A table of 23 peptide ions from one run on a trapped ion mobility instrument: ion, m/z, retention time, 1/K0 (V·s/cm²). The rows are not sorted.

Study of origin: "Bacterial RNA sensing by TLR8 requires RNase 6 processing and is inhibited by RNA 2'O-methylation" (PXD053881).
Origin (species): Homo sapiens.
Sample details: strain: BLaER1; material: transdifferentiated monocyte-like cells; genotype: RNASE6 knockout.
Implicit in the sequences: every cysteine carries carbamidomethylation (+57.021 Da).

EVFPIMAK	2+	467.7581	49.8	0.864
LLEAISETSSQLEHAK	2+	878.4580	55.6	1.169
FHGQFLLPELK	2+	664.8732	65.4	0.974
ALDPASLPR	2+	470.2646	34.9	0.800
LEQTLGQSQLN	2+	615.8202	35.0	0.929
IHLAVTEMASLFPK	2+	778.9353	78.0	1.090
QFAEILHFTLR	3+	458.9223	73.8	0.833
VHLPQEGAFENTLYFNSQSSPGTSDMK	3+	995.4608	69.7	1.006
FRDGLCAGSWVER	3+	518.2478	44.9	0.769
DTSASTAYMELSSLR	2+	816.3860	71.0	1.037
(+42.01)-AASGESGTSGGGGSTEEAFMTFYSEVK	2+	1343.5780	87.3	1.326
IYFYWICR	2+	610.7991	79.9	0.933
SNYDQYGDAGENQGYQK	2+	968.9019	21.6	1.089
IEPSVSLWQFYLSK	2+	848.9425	86.5	1.074
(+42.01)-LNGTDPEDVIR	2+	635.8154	51.5	0.899
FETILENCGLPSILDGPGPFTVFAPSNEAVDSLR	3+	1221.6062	95.1	1.110
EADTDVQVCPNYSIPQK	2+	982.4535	46.8	1.124
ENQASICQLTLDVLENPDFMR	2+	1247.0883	91.5	1.332
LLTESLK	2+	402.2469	24.8	0.743
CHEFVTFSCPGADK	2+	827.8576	37.7	1.042
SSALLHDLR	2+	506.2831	23.8	0.864
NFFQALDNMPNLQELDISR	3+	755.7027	90.4	0.894
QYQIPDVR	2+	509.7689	36.9	0.840